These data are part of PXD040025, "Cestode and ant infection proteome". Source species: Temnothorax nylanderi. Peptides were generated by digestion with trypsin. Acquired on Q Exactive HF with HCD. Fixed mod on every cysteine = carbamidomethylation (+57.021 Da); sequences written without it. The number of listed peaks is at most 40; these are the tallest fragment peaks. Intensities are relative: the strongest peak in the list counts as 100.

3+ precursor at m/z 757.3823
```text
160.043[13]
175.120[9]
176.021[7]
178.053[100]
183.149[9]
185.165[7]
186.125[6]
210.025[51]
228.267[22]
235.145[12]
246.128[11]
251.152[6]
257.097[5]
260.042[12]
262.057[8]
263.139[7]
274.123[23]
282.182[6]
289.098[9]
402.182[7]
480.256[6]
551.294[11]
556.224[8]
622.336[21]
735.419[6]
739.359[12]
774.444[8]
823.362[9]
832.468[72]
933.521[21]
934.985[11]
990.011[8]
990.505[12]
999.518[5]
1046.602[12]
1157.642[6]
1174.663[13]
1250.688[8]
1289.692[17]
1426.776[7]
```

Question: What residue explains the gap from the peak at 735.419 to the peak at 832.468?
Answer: The observed gap, 97.049, agrees with the residue mass of proline (P), 97.053.

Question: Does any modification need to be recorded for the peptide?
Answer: No modifications to list.

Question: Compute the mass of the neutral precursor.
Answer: 2269.125 Da, calculated as (m/z − 1.00728) × 3.

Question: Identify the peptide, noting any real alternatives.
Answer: LCQVDDLHDQLTPLAAAYAR (high)

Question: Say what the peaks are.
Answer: {"832.468": "y8", "274.123": "b2", "622.336": "y6", "933.521": "y9", "1289.692": "y12", "1174.663": "y11", "990.505": "y18-NH3^2", "1046.602": "y10", "934.985": "y17^2", "551.294": "y5", "246.128": "a2", "175.120": "y1", "289.098": "internal-CQ", "990.011": "y18-H2O^2", "402.182": "b3", "480.256": "y4", "282.182": "internal-PLA", "735.419": "y7", "1157.642": "y11-NH3", "251.152": "internal-LH"}

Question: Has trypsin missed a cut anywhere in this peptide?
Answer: No missed sites.